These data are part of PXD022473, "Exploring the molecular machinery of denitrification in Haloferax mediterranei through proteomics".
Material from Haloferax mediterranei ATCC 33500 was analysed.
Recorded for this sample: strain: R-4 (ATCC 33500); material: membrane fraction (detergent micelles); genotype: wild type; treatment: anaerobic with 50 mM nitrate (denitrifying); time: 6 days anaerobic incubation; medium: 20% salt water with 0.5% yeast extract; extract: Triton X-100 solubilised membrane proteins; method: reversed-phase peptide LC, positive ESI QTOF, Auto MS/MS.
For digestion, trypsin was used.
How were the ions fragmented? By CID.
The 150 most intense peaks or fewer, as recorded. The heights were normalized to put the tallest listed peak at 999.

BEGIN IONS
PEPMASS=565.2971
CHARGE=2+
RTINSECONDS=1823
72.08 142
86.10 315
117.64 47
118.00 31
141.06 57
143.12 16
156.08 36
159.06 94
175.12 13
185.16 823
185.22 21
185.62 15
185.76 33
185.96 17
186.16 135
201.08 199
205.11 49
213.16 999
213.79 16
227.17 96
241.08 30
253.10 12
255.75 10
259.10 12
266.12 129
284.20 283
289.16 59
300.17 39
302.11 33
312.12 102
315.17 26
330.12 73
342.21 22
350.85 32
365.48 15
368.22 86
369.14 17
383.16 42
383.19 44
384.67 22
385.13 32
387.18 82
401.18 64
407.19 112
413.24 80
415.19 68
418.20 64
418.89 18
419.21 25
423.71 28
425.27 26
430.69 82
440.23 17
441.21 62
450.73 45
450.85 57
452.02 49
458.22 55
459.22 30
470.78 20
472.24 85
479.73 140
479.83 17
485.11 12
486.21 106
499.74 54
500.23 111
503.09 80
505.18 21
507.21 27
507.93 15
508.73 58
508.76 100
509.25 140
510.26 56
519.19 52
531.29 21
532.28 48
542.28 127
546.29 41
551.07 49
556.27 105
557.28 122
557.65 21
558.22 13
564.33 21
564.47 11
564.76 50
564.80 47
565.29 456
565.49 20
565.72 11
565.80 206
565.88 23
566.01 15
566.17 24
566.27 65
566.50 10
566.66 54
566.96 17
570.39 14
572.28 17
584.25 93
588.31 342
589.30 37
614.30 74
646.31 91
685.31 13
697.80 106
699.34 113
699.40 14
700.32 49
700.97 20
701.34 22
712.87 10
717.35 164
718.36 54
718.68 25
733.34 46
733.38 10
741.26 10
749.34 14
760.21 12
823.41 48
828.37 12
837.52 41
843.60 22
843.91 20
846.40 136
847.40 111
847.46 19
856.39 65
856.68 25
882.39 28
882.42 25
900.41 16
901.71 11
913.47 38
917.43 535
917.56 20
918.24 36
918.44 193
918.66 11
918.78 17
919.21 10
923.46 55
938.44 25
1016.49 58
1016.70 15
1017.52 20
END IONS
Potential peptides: {"LVAEEGIENR": "99%"}
Mods: none
Molecular formula: C47H80N14O18
Calculated monoisotopic mass: 1128.5775 Da
Precursor error: +1.9 ppm
Bond coverage: 9 of 9
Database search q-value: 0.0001
Neutral mass: 1128.580 Da
Labelled peaks:
- 175.12: y_1
- 289.16: y_2
- 418.20: y_3
- 531.29: y_4
- 588.31: y_5
- 717.35: y_6
- 846.40: y_7
- 423.71: y_7²⁺
- 917.43: y_8
- 459.22: y_8²⁺
- 1016.49: y_9
- 213.16: b_2
- 284.20: b_3
- 413.24: b_4
- 542.28: b_5
- 401.18: y_3-NH3
- 699.34: y_6-H2O
- 700.32: y_6-NH3
- 828.37: y_7-H2O
- 415.19: y_7-NH3²⁺
- 900.41: y_8-NH3
- 499.74: y_9-H2O²⁺
- 500.23: y_9-NH3²⁺
- 823.41: b_8-H2O
- 938.44: b_9-NH3
- 185.16: a_2
- 565.29: parent²⁺
- 201.08: int AE
- 72.08: imm V
- 86.10: imm L/I
- 718.36: y_6 13C
- 918.44: y_8 13C